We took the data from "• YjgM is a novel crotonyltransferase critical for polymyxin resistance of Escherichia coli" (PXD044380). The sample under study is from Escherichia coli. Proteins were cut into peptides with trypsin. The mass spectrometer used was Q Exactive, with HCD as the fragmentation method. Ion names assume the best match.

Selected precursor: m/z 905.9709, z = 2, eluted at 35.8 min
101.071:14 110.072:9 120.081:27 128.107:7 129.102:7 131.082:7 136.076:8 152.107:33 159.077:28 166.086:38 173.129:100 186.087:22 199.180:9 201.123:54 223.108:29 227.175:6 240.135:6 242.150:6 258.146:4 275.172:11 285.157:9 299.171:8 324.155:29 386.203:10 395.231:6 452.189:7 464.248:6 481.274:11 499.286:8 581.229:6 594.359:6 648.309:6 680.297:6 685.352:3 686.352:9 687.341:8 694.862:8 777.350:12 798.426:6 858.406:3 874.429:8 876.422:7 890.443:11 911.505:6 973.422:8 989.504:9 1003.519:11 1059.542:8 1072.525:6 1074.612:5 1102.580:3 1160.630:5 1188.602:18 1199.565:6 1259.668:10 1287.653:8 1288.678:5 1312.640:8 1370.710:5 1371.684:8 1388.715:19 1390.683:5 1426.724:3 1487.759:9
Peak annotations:
166.086 → y1 +F
223.108 → y2 +G
324.155 → y3 +T
1199.565 → y10
1312.640 → y11 +L
201.123 → b2 +TV
258.146 → b3 +G
386.203 → b4 +Q
499.286 → b5 +L
1259.668 → b11
1388.715 → b12 +E
694.862 → b12^2
648.309 → y11-17^2
240.135 → b3-18
481.274 → b5-18
594.359 → b6-18
1370.710 → b12-18
1371.684 → b12-17
686.352 → b12-17^2
173.129 → a2
131.082 → TG-28 internal
159.077 → TG internal
186.087 → GQ internal
199.180 → LL-28 internal
227.175 → LL internal
242.150 → QL internal
285.157 → VGQ internal
299.171 → GQL internal
452.189 → EHNA internal
101.071 → Q immonium
110.072 → H immonium
120.081 → F immonium
Candidates:
1. TVGQLLK(+68.03)EHNAEVTGF: 90%
Mods: crotonylation on K7; Molecular formula: C81H127N21O26; Monoisotopic mass: 1809.9261 Da; Matched intensity: 67%; Bond coverage: 10 of 15; Protein match: Elongation factor Ts (tsf, P0A6P3); Organism: Escherichia coli; Residues the ladder does not order: T1-V2, K7-A11